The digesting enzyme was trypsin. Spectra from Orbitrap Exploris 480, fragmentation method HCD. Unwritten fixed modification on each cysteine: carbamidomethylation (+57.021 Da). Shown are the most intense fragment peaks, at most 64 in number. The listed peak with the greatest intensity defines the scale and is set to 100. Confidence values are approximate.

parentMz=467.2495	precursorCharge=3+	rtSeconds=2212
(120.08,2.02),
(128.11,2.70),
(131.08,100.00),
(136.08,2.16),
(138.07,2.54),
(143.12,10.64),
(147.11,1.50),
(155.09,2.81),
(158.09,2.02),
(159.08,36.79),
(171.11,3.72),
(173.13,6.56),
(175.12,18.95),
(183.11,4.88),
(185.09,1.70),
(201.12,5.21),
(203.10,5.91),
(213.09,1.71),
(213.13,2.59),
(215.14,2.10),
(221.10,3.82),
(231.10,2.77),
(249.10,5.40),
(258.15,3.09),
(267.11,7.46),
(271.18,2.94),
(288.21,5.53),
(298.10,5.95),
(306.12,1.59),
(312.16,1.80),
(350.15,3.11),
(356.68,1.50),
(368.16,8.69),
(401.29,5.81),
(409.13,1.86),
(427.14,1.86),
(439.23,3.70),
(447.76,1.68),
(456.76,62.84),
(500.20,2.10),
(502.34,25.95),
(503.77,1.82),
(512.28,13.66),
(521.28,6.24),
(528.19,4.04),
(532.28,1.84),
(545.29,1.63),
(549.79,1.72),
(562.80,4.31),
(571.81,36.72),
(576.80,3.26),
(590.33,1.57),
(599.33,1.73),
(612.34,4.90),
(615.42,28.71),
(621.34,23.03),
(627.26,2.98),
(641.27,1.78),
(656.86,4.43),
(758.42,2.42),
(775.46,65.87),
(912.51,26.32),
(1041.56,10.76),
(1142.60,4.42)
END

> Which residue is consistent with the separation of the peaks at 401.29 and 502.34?
The gap is 101.05, which matches threonine (T), residue mass 101.05.

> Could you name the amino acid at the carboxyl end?
It is arginine (R).

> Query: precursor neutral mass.
The calculation (m/z − 1.00728) × 3 returns 1398.727 Da.

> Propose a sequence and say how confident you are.
- SAVTEHCITLLR: 0.99

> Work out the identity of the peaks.
175.12 is y1, 288.21 is y2, 401.29 is y3, 502.34 is y4, 615.42 is y5, 775.46 is y6, 912.51 is y7, 456.76 is y7++, 1041.56 is y8, 521.28 is y8++, 1142.60 is y9, 571.81 is y9++, 621.34 is y10++, 656.86 is y11++, 159.08 is b2, 258.15 is b3, 158.09 is y1-NH3, 271.18 is y2-NH3, 758.42 is y6-NH3, 447.76 is y7-H2O++, 512.28 is y8-H2O++, 562.80 is y9-H2O++, 612.34 is y10-H2O++, 131.08 is a2, 143.12 is internal-AV-CO, 171.11 is internal-AV, 173.13 is internal-VT-CO, 183.11 is internal-VT-H2O, 201.12 is internal-VT, 203.10 is internal-TE-CO, 213.09 is internal-TE-H2O, 215.14 is internal-IT, 231.10 is internal-TE, 249.10 is internal-EH-H2O, 267.11 is internal-EH, 298.10 is internal-HC, 350.15 is internal-TEH-H2O, 368.16 is internal-TEH, 409.13 is internal-EHC-H2O, 427.14 is internal-EHC, 528.19 is internal-TEHC